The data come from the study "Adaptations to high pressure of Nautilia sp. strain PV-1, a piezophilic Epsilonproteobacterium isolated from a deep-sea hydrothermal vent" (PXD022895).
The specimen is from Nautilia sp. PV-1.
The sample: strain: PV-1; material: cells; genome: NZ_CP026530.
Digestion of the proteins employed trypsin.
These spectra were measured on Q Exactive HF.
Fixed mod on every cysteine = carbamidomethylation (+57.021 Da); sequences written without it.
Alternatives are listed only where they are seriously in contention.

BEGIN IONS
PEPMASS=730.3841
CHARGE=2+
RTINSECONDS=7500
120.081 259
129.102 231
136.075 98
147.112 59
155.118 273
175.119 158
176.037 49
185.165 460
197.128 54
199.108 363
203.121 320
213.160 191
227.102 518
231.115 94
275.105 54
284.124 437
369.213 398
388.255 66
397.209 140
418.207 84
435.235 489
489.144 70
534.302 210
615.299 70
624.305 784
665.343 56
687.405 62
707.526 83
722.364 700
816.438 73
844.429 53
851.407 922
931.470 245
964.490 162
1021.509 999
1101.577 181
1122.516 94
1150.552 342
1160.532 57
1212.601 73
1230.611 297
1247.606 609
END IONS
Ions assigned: 175.119 [y1 +R]; 435.235 [y3 +PY]; 534.302 [y4 +V]; 665.343 [y5 +M]; 722.364 [y6 +G]; 851.407 [y7 +E]; 964.490 [y8 +I]; 1021.509 [y9 +G]; 1150.552 [y10 +E]; 1247.606 [y11 +P]; 624.305 [y11++]; 213.160 [b2 +LV]; 418.207 [y3-NH3]; 615.299 [y11-H2O++]; 185.165 [a2]; 197.128 [internal VP]; 199.108 [internal PE-CO]; 203.121 [internal MV-CO]; 227.102 [internal PE]; 231.115 [internal MV]; 284.124 [internal PEG]; 397.209 [internal PEGI]; 136.075 [Y immonium]
Candidate: LVPEGIEGMVPYR
Confidence: very high, 99%
Lower-ranked matches: n/a
Monoisotopic mass: 1458.7541 Da; Bond coverage: 10 of 12; Measured neutral mass: 1458.754 Da